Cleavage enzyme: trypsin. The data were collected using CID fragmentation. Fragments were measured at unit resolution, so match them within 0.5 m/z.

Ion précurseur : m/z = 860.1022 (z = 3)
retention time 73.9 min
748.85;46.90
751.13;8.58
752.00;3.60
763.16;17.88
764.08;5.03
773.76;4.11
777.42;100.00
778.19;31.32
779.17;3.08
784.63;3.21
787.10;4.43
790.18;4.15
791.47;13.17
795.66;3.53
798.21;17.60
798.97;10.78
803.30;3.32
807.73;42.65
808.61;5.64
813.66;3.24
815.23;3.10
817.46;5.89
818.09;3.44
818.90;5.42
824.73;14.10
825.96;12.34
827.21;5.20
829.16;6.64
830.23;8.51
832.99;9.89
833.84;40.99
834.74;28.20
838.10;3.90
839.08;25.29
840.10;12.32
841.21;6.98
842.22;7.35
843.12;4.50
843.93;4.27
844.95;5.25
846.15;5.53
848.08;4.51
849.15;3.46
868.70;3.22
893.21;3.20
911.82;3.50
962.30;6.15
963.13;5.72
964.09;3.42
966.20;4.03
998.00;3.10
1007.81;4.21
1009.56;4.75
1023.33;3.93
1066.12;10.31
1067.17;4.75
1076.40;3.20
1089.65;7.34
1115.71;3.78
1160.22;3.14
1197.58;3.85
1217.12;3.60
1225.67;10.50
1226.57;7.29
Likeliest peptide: KGYVSLEDYTSFLIDKESENIK
How sure: 90%
Not ruled out: none close
Elemental formula: C116H180N26O40
Theoretical neutral mass: 2577.2850 Da
Error: -0.1 ppm
Explained intensity: 18%
Bonds covered: 2 of 21
Assigned peaks: b7 at 777.42 | y18²⁺ at 1066.12 | y21²⁺ or b11-H2O at 1225.67